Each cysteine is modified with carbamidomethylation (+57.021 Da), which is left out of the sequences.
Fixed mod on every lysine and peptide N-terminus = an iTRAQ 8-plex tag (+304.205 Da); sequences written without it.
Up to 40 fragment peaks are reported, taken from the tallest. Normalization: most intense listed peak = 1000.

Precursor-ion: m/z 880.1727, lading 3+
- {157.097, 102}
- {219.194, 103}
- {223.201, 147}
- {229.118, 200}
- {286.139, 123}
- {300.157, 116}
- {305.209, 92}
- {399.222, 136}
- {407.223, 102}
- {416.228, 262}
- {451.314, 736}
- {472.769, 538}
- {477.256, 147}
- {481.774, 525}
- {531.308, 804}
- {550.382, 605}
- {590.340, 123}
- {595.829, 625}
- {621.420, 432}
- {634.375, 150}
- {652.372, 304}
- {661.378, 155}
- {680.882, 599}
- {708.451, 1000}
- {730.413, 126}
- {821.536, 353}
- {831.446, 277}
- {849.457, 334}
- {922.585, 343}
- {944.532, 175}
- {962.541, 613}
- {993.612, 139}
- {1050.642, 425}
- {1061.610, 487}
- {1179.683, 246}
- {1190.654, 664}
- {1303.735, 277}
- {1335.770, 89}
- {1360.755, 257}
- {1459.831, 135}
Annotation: internal GV at 157.097 | internal DI at 229.118 | internal GVE at 286.139 | whole tag at 305.209 | internal VELG at 399.222 | y1+ at 451.314 | b2+ at 477.256 | y2+ at 550.382 | b3+ at 590.340 | y3+ at 621.420 | b4+ at 661.378 | y4+ at 708.451 | y5+ at 821.536 | b6-H2O+ at 831.446 | b6+ at 849.457 | y6+ at 922.585 | b7-H2O+ at 944.532 | b7+ at 962.541 | y7+ at 993.612 | y8+ at 1050.642 | b8+ at 1061.610 | y9+ at 1179.683 | b9+ at 1190.654 | b10+ at 1303.735 | y11+ at 1335.770 | b11+ at 1360.755 | b12+ at 1459.831
Peptide candidates:
- GDIASTIVELGVEGATLSAVK | near certain, 99%
Precursor mass error: -3.3 ppm
Intensity explained: 66%
Backbone bonds with an ion: 18 of 20
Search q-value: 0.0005
Protein: Pyridine nucleotide-disulfide oxidoreductase domain-containing protein 1 (PTTT1_LOCUS9729, A0A8J9TG59)
Location: 470-490
Organism: Phaeodactylum tricornutum
Observed mass: 2637.496 Da
Stretches of unproven order: G1-D2, S5-T6

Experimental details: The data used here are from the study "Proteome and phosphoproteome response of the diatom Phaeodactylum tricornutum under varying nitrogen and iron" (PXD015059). Organism(s): Phaeodactylum tricornutum. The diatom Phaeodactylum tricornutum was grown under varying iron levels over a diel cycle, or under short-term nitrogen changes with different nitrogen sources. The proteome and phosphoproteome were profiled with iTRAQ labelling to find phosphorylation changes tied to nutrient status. Conditions of this sample: material: cells. Protein cleavage by trypsin. Instrument used: LTQ Orbitrap Velos.